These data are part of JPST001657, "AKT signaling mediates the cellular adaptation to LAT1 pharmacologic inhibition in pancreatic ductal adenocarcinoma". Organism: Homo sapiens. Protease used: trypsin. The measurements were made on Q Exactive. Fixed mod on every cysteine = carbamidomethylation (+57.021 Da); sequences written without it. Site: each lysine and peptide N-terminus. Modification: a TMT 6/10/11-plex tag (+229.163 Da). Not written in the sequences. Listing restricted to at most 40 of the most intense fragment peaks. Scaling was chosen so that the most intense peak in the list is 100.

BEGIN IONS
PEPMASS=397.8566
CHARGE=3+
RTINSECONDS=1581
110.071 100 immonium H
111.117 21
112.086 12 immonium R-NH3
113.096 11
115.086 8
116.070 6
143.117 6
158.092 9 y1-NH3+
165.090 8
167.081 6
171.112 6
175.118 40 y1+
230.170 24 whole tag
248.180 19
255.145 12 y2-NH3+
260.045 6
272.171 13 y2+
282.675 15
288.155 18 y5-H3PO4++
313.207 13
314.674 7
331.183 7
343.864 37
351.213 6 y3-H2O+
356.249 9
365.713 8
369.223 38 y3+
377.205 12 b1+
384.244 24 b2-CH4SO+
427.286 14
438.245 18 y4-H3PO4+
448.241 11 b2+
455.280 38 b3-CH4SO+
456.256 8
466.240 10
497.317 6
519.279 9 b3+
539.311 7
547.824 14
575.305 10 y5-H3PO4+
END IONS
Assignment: M[+15.9949]AAHS[+79.9663]PPR
How sure: near certain
PTMs: oxidation on M1 and phosphorylation on S5; Elemental formula: C44[13C]4H80N14[15N]O16PS; Theoretical neutral mass: 1190.5470 Da; Matched intensity: 61%; Cleavages seen: 6 of 7; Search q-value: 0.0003; Precursor neutral mass: 1190.548 Da; Residues the ladder does not order: H4-S5